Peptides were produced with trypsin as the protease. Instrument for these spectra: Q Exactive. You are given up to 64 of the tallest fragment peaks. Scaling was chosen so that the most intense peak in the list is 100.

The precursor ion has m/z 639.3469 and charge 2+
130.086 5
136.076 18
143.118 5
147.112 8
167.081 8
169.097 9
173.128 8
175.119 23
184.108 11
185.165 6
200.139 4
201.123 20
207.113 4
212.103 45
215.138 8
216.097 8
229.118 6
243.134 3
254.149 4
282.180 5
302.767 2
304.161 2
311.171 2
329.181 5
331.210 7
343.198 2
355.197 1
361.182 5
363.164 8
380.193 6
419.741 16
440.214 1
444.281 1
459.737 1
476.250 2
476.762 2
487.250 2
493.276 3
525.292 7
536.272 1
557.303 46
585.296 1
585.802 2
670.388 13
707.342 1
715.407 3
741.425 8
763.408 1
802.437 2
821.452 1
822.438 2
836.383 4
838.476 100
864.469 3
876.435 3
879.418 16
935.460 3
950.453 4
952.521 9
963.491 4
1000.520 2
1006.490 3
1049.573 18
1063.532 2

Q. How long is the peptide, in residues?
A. A total of 12 residues.

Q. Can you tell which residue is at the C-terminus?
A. Arginine [R].

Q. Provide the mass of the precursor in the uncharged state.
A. The neutral mass is 1276.679 Da, from (m/z − 1.00728) × 2.

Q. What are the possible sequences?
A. {"EVPNPALPEGVR": "99%"}

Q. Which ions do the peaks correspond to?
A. 838.476 y8 | 557.303 y5 | 212.103 int PN | 175.119 y1 | 201.123 a2 | 1049.573 y10 | 419.741 y8++ | 670.388 y6 | 184.108 int PN-CO | 169.097 int PA | 952.521 y9 | 741.425 y7 | 331.210 y3 | 525.292 y10++ | 229.118 b2 | 380.193 int PNPA | 282.180 int PAL | 493.276 int PNPAL | 476.762 y9++ | 311.171 int VPN | 440.214 b4 | 821.452 y8-NH3

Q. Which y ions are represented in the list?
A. y1, y3, y5, y6, y7, y8, y9 and y10.